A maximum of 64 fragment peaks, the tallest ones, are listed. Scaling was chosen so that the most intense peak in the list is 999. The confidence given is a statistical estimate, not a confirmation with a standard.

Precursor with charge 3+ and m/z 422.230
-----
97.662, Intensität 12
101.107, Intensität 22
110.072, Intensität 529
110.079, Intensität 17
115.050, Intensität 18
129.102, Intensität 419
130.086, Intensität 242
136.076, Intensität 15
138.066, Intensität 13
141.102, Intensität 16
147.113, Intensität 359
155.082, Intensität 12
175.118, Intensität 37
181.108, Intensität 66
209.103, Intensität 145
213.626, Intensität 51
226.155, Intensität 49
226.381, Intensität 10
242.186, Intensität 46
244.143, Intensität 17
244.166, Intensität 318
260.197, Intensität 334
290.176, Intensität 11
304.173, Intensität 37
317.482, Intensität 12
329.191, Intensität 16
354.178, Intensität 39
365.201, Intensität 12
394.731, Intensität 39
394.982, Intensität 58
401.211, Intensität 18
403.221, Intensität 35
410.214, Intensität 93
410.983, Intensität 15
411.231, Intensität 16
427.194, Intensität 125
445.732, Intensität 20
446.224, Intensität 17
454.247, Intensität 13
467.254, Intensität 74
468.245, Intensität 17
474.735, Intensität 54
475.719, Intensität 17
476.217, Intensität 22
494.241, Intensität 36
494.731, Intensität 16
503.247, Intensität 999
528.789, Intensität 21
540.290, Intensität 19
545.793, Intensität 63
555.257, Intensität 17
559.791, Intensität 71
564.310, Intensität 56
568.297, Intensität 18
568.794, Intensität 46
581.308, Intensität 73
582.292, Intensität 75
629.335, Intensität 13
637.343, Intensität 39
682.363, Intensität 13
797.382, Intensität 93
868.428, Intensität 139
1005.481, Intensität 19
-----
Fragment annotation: {"147.11": "y1", "260.20": "y2", "528.79": "y8++", "564.31": "y9++", "209.10": "b2", "304.17": "b4++", "410.21": "b6++", "445.73": "b7++", "1005.48": "b8", "503.25": "b8++", "559.79": "b9++", "129.10": "y1-H2O", "130.09": "y1-NH3", "242.19": "y2-H2O", "401.21": "b6-H2O++", "494.24": "b8-H2O++", "494.73": "b8-NH3++", "181.11": "a2", "101.11": "imm K", "110.07": "imm H"}
Assignment: HAK(gg)RPDADLK [99%]
Mods: a diglycine remnant of ubiquitin on K3
Chemical formula: C53H89N19O17
Matched intensity: 67%
Backbone bonds with an ion: 7 of 9
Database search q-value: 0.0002
Species: Mus musculus
Neutral mass: 1263.668 Da

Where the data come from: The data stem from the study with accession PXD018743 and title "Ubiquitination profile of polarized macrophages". The origin of the sample is Mus musculus. Sample details: material: macrophages; treatment: interleukin-4; extract: K-ε-GG ubiquitin remnant peptide enrichment. Cleaved with trypsin. Acquired on Q Exactive with HCD.